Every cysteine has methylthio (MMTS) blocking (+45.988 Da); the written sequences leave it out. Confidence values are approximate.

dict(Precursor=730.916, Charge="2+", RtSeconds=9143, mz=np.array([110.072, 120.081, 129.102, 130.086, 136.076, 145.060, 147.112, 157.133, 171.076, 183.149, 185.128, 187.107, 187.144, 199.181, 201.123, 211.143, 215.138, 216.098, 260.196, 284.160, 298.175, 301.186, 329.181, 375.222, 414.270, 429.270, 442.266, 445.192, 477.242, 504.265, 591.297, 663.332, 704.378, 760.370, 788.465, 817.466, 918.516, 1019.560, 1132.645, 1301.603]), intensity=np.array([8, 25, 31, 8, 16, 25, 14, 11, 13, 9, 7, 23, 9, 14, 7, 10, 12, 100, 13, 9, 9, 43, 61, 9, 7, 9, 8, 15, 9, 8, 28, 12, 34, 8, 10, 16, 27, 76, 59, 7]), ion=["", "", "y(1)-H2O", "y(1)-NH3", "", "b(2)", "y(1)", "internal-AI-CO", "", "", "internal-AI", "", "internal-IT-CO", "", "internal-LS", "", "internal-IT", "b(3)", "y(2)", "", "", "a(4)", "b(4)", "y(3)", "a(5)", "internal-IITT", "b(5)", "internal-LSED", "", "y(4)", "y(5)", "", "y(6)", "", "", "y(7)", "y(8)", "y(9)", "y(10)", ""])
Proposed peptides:
  SGAIITTILSEDLK (0.99)
Modified residues: none; Chemical formula: C64H113N15O23; Theoretical neutral mass: 1459.8134 Da; Matched intensity: 78%; Bonds covered: 12 of 13; From protein: Midasin (MDN1, Q12019); Residues: 3232-3245; Residues whose order the peaks leave open: S1-G2

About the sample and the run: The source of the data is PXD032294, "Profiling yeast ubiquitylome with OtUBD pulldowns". Organism(s): Saccharomyces cerevisiae. Sample details: material: whole cell lysate, affinity pulldown eluate; medium: YPD; time: mid-exponential phase. The protease used was trypsin. Data were collected on Q Exactive.